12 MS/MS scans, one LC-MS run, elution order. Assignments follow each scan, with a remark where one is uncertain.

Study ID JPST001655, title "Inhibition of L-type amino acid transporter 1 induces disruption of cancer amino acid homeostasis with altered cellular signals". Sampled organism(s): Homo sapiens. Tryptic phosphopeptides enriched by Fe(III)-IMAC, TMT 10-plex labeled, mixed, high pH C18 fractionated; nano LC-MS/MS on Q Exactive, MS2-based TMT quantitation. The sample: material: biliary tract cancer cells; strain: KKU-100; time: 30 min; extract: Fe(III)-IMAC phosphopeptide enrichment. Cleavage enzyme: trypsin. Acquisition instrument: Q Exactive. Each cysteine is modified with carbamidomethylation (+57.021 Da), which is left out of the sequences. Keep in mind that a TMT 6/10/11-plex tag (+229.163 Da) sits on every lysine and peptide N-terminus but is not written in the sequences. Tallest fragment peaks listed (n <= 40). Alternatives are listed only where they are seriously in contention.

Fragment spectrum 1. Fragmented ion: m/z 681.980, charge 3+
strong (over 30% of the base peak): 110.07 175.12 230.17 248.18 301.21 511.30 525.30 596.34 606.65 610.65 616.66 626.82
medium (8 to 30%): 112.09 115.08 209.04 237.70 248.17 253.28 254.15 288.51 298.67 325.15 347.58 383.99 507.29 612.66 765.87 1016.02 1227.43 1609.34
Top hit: AHSAPS(ph)SGTSSRPGS(ph)IR
Match confidence: outside chance
Runners-up: AHSAPSS(ph)GTSSRPGS(ph)IR - outside chance; AHSAPSSGTSS(ph)RPGS(ph)IR - outside chance; AHSAPSSGTS(ph)SRPGS(ph)IR - outside chance
The site of the modification is ambiguous.
Fragment ions (best match): 110.07 immonium H, 112.09 immonium R-NH3, 175.12 y1, 230.17 intact tag, 254.15 b3-H2O^2, 298.67 b4^2, 301.21 b1, 507.29 b3-H2O, 511.30 y5-H3PO4, 525.30 b3, 596.34 b4

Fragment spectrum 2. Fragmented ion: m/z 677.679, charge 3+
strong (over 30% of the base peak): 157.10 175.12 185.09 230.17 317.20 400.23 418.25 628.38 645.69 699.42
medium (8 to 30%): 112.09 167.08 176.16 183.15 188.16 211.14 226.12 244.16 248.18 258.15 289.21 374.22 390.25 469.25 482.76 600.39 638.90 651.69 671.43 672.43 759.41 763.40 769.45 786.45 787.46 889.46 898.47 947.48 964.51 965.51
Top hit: STPLASPSPSPGRS(ph)PQR
Match confidence: probable
Runners-up: STPLASPS(ph)PSPGRSPQR - outside chance
The site of the modification is ambiguous.
Fragment ions (best match): 112.09 immonium R-NH3, 157.10 internal SP-CO, 167.08 internal SP-H2O, 175.12 y1, 183.15 internal PL-CO, 185.09 internal SP, 211.14 internal PL, 226.12 internal PQ, 230.17 intact tag, 289.21 a1, 317.20 b1, 390.25 a2, 400.23 y3, 418.25 b2, 469.25 y4-H3PO4, 600.39 a4, 628.38 b4, 671.43 a5, 699.42 b5, 786.45 b6

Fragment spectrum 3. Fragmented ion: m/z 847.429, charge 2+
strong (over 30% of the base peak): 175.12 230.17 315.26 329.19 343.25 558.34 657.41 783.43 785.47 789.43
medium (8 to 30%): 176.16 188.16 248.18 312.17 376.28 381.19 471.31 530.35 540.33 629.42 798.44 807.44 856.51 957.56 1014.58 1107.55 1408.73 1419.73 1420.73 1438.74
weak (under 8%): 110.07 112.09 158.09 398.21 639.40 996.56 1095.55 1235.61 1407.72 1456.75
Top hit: LQSVQATGPSS(ph)PGR
Match confidence: probable
Fragment ions: 112.09 immonium R-NH3, 158.09 y1-NH3, 175.12 y1, 230.17 intact tag, 312.17 y3-NH3, 315.26 a1, 329.19 y3, 343.25 b1, 398.21 y4-H3PO4, 471.31 b2, 530.35 a3, 540.33 b3-H2O, 558.34 b3, 629.42 a4, 639.40 b4-H2O, 657.41 b4, 785.47 b5, 798.44 prec-H3PO4^2, 856.51 b6, 957.56 b7, 996.56 b8-H2O, 1014.58 b8

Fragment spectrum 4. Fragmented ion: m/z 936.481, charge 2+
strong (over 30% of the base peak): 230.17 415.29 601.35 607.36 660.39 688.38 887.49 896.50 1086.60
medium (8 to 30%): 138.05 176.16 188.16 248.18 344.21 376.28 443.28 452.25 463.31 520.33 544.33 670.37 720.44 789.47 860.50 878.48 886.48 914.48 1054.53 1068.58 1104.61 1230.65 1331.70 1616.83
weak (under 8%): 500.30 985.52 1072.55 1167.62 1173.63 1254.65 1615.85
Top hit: GGVTGSPEAS(ph)ISGSK
Match confidence: secure
Fragment ions: 230.17 intact tag, 344.21 b2, 376.28 y1, 415.29 a3, 443.28 b3, 463.31 y2, 520.33 y3, 544.33 b4, 601.35 b5, 607.36 y4, 660.39 a6, 670.37 b6-H2O, 688.38 b6, 720.44 y5, 789.47 y6-H3PO4, 860.50 y7-H3PO4, 886.48 a8, 887.49 prec-H3PO4^2, 914.48 b8, 985.52 b9, 1054.53 b10-H3PO4, 1086.60 y9-H3PO4, 1167.62 b11-H3PO4, 1173.63 y10-H3PO4, 1230.65 y11-H3PO4, 1254.65 b12-H3PO4, 1331.70 y12-H3PO4

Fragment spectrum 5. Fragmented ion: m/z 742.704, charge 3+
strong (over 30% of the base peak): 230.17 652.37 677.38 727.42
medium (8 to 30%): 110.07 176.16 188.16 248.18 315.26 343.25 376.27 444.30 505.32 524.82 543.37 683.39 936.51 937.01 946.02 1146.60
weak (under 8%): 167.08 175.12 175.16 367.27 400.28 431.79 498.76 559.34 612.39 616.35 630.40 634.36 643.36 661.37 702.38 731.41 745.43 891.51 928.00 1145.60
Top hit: LTVS(ph)DGES(ph)GEEKK
Match confidence: secure
Fragment ions: 230.17 intact tag, 315.26 a1, 343.25 b1, 367.27 y2^2, 376.27 y1, 431.79 y3^2, 444.30 b2, 524.82 y5^2, 543.37 b3, 559.34 y6-H3PO4^2, 612.39 b4-H3PO4, 616.35 internal EEK, 652.37 y8-H3PO4^2, 727.42 b5-H3PO4

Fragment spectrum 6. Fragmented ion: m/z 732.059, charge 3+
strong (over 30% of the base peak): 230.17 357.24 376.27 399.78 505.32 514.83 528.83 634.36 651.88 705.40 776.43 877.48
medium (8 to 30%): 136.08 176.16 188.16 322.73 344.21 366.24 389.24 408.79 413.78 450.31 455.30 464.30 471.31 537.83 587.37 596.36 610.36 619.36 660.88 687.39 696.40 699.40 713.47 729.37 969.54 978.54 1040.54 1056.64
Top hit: KGS(ph)ITEYTAAEEK
Match confidence: probable
Fragment ions: 136.08 immonium Y, 230.17 intact tag, 322.73 b2^2, 357.24 b3-H3PO4^2, 376.27 y1, 413.78 b4-H3PO4^2, 464.30 b5-H3PO4^2, 505.32 y2, 528.83 b6-H3PO4^2, 610.36 b7-H3PO4^2, 634.36 y3, 660.88 b8-H3PO4^2, 687.39 y4-H2O, 696.40 b9-H3PO4^2, 699.40 prec-H3PO4^3, 705.40 y4, 713.47 b3-H3PO4, 776.43 y5, 877.48 y6, 1040.54 y7, 1056.64 b6-H3PO4

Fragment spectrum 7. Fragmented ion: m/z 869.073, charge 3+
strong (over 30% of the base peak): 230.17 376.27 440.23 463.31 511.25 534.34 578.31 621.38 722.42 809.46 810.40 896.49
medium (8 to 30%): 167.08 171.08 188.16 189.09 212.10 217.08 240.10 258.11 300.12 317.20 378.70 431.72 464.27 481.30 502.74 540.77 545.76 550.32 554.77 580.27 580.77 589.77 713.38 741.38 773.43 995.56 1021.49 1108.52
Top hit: SFNYS(ph)PNSSTSEVSSTSASK
Match confidence: secure
Fragment ions: 171.08 internal ST-H2O, 189.09 internal ST, 212.10 internal PN, 217.08 internal SE, 230.17 intact tag, 317.20 b1, 376.27 y1, 440.23 y7-NH3^2, 463.31 y2, 464.27 b2, 534.34 y3, 550.32 a3, 578.31 b3, 621.38 y4, 713.38 a4, 722.42 y5, 741.38 b4, 809.46 y6, 810.40 b5-H3PO4, 896.49 y7, 995.56 y8, 1021.49 b7-H3PO4, 1108.52 b8-H3PO4

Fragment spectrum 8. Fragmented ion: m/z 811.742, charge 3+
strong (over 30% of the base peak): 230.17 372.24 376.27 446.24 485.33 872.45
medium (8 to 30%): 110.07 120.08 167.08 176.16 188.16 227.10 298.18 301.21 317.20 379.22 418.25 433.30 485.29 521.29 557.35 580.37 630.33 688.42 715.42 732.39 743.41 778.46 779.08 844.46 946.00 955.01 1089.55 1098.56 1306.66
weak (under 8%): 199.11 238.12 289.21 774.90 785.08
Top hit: SEPSLEPESFRS(ph)PTFGK
Match confidence: probable
Runners-up: SEPSLEPES(ph)FRSPTFGK - outside chance
The site of the modification is ambiguous.
Fragment ions (best match): 120.08 immonium F, 199.11 internal PT, 227.10 internal EP, 230.17 intact tag, 289.21 a1, 298.18 internal PSL, 317.20 b1, 376.27 y1, 418.25 a2, 433.30 y2, 446.24 b2, 580.37 y3, 630.33 b4, 715.42 a5, 732.39 y11-H3PO4^2, 743.41 b5, 778.46 y5, 779.08 prec-H3PO4^3, 844.46 a6, 872.45 b6, 1098.56 b8

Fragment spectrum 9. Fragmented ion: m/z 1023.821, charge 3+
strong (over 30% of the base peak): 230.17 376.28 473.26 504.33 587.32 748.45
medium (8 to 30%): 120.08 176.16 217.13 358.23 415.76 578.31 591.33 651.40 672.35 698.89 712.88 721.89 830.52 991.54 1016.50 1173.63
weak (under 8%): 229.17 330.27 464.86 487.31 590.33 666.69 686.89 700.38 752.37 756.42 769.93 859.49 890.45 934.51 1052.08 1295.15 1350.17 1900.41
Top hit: QDKPMDTS(ph)VLS(ph)EEGGEPFQK
Match confidence: favoured
Runners-up: QDKPMDT(ph)SVLS(ph)EEGGEPFQK - outside chance
The site of the modification is ambiguous.
Fragment ions (best match): 120.08 immonium F, 230.17 intact tag, 358.23 b1, 376.28 y1, 415.76 b3^2, 473.26 b2, 487.31 y2-NH3, 504.33 y2, 578.31 b6-H2O^2, 587.32 b6^2, 651.40 y3, 672.35 b8-H3PO4^2, 721.89 b9-H3PO4^2, 748.45 y4, 830.52 b3, 859.49 y5-H2O, 934.51 y6, 991.54 y7, 1173.63 b6

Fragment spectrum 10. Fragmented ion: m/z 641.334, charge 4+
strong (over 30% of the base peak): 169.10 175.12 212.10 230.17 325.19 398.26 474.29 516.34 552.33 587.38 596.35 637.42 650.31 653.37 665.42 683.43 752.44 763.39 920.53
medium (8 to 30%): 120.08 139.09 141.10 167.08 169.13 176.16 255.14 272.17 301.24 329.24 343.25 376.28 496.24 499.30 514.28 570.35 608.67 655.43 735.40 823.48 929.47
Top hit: VS(ph)PGLPSPNLENGAPAVGPVQPR
Match confidence: probable
Fragment ions: 141.10 internal AP-CO, 169.10 internal AP, 175.12 y1, 212.10 internal PN, 230.17 intact tag, 255.14 y2-NH3, 272.17 y2, 301.24 a1, 325.19 internal PNL, 329.24 b1, 398.26 b2-H3PO4, 496.24 b2, 499.30 y4, 552.33 b4-H3PO4, 596.35 y5, 650.31 b4, 653.37 y6, 665.42 b5-H3PO4, 735.40 a5, 752.44 y7, 763.39 b5, 823.48 y8, 920.53 y9, 929.47 b7-H2O

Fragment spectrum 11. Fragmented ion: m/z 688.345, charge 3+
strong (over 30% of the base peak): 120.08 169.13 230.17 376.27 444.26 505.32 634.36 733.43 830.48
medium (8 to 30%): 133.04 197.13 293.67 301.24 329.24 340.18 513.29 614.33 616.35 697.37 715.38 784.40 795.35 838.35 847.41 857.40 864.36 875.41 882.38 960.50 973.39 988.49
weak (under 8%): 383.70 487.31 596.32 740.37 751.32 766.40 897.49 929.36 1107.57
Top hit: VDS(ph)TTCLFPVEEK
Match confidence: probable
Runners-up: VDST(ph)TCLFPVEEK - outside chance
The site of the modification is ambiguous.
Fragment ions (best match): 120.08 immonium F, 133.04 immonium C(cam), 169.13 internal PV-CO, 197.13 internal PV, 230.17 intact tag, 301.24 a1, 329.24 b1, 376.27 y1, 444.26 b2, 487.31 y2-H2O, 505.32 y2, 513.29 b3-H3PO4, 614.33 b4-H3PO4, 616.35 y3-H2O, 634.36 y3, 715.38 b5-H3PO4, 733.43 y4, 795.35 b5-H2O, 830.48 y5, 875.41 b6-H3PO4, 973.39 b6, 988.49 b7-H3PO4

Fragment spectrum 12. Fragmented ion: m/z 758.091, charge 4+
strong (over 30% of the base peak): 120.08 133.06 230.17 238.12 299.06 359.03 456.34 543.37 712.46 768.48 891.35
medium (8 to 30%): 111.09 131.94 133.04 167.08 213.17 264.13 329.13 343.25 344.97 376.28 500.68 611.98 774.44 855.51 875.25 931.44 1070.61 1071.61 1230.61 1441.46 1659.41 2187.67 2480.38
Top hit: LLSPAGSSGAPAS(ph)PACSSPPSSEFMDVN
Match confidence: uncertain
Runners-up: LLSPAGSSGAPASPACSS(ph)PPSSEFMDVN - outside chance; LLSPAGSSGAPASPACSSPPSS(ph)EFMDVN - outside chance; LLSPAGSSGAPASPACSSPPS(ph)SEFMDVN - outside chance
The site of the modification is ambiguous.
Fragment ions (best match): 120.08 immonium F, 133.04 immonium C(cam), 133.06 y1, 230.17 intact tag, 329.13 internal PAC, 343.25 b1, 456.34 b2, 543.37 b3, 768.48 b6, 855.51 b7, 1070.61 b10, 1071.61 b10 iso1